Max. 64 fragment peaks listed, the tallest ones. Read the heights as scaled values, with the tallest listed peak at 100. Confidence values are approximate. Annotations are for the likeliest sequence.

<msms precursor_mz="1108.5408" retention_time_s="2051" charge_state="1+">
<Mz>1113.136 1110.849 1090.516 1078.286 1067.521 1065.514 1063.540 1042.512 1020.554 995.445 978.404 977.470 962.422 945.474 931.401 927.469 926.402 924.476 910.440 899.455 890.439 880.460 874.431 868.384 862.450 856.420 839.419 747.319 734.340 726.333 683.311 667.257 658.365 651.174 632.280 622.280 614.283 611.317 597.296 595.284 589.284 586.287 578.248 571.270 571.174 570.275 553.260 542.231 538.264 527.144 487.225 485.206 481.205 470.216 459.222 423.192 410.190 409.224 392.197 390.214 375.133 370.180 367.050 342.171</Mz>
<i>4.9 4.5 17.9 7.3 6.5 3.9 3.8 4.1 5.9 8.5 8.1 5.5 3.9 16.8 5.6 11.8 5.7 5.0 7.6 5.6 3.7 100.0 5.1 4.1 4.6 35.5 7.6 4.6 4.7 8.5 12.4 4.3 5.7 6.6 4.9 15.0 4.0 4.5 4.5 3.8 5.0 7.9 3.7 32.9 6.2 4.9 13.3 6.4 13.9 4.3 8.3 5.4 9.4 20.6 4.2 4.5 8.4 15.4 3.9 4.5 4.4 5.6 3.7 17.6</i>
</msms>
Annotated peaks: b3+ = 342.171 | y3+ = 409.224 | b4+ = 470.216 | y4+ = 538.264 | b5-H2O+ = 553.260 | b5+ = 571.270 | y5-NH3+ = 622.280 | b6-NH3+ = 683.311 | b7-NH3+ = 839.419 | b7+ = 856.420 | y7-H2O+ = 862.450 | y7+ = 880.460 | a8+ = 899.455 | b8-NH3+ = 910.440 | b8+ = 927.469 | y8-H2O+ = 977.470 | y8+ = 995.445 | p-H2O+ = 1090.516
Possible peptides: {"(ac)-ADIQTERAY": 0.99}
Modified residues: acetylation on the N-terminus
Molecular formula: C47H73N13O18
Monoisotopic mass: 1107.5197 Da
Precursor error: +12.5 ppm
Backbone bonds with an ion: 8 of 8
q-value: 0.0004
From protein: Small ribosomal subunit protein uS17 (RPS11, P62280)
Protein positions: 2-10

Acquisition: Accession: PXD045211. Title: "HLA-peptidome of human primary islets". Sample from Homo sapiens. Recorded for this sample: material: pancreatic islets; clinical group: non-diabetic donor; treatment: none (untreated); extract: HLA class I-bound peptides (W6/32 immunoprecipitation). Keep in mind that nobody digested this sample with a protease before measuring it. MS instrument: timsTOF SCP.